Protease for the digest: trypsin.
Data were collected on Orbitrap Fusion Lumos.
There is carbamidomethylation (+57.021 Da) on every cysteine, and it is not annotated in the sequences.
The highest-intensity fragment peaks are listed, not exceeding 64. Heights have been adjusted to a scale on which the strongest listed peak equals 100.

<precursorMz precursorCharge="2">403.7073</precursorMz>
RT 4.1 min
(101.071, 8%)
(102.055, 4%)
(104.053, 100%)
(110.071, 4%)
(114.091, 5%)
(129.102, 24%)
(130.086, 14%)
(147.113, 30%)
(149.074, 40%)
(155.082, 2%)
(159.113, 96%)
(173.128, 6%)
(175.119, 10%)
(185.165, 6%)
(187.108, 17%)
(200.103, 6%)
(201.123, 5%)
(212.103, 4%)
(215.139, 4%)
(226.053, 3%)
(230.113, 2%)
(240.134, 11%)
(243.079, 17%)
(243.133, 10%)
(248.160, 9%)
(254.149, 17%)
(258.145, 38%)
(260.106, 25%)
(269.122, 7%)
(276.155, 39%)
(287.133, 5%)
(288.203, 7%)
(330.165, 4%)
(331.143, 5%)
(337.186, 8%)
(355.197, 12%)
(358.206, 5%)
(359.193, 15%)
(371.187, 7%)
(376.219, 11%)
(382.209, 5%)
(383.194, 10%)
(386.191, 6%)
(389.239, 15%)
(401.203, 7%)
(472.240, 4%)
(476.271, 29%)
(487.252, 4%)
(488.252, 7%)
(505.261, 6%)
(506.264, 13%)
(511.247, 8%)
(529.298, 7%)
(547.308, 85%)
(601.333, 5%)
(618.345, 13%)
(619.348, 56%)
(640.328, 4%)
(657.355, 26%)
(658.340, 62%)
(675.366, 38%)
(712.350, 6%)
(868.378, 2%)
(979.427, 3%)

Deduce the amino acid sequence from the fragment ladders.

For precursor m/z 403.7073 and charge 2+: neutral mass 805.400 Da.

Starting from water plus a proton (19.018), the y series reads from the C-terminus:
y1 147.113: +128.095 = K
y2 276.155: +129.042 = E
y3 389.239: +113.084 = L/I
y4 476.271: +87.032 = S
y5 547.308: +71.037 = A
y6 675.366: +128.058 = Q
MH+ exceeds the last y ion by 131.04, corresponding to M

With a proton (1.007) as the starting point, the b ladder from the N-terminus reads:
b2 260.106: +259.099 = a gap, perhaps C(+57.02) + V, or M + Q
b3 331.143: +71.037 = A

Peptide: MQASIEK | calculated mass: 805.400 Da. Telling L from I takes more than these masses.

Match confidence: confident, 99%
Fragment ions: [(147.113, "y1"), (276.155, "y2"), (389.239, "y3"), (476.271, "y4"), (547.308, "y5"), (675.366, "y6"), (260.106, "b2"), (331.143, "b3"), (129.102, "y1-H2O"), (130.086, "y1-NH3"), (258.145, "y2-H2O"), (529.298, "y5-H2O"), (657.355, "y6-H2O"), (658.340, "y6-NH3"), (243.079, "b2-NH3"), (173.128, "internal-SI-CO"), (200.103, "internal-QA"), (201.123, "internal-SI"), (215.139, "internal-IE-CO"), (243.133, "internal-IE"), (269.122, "internal-QAS-H2O"), (287.133, "internal-QAS"), (330.165, "internal-SIE"), (401.203, "internal-ASIE"), (101.071, "imm Q"), (102.055, "imm E"), (104.053, "imm M")]